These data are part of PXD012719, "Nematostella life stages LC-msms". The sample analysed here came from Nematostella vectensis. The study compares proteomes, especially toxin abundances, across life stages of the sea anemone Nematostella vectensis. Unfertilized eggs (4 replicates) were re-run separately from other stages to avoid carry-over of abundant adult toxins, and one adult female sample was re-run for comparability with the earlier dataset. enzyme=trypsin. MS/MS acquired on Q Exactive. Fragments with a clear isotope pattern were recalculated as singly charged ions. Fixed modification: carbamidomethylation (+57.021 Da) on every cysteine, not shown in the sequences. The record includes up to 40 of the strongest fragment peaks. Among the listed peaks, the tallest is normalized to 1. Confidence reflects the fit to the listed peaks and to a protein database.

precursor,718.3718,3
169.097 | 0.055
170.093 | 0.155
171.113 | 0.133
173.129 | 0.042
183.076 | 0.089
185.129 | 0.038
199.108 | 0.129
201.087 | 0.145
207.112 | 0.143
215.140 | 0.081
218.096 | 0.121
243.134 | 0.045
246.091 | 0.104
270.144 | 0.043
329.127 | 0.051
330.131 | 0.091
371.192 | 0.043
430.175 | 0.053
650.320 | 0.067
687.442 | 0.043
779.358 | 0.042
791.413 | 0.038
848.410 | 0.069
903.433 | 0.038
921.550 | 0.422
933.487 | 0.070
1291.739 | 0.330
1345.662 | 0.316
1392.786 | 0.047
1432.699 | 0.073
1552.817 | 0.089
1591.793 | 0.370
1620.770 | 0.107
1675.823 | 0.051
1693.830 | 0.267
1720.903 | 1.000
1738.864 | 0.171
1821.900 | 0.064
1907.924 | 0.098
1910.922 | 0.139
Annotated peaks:
y6 687.44
y8 921.55
y12 1291.74
y13 1392.79
y14 1552.82
y16 1720.90
a2 207.11
int. TPA 270.14
int. PAC 329.13
int. PSSV 371.19
int. TPAC 430.18
Candidate sequences:
- AYPTPACTPSSVPHSIVQLK (confidence 0.90)
Elemental formula: C96H153N25O29S
Calculated monoisotopic mass: 2152.0987 Da
Mass error: -2.4 ppm
Explained intensity: 41%
Bonds covered: 6 of 19
Order not shown by the fragments: A1-T4, P5-A6, P9-V12, P13-H14, S15-K20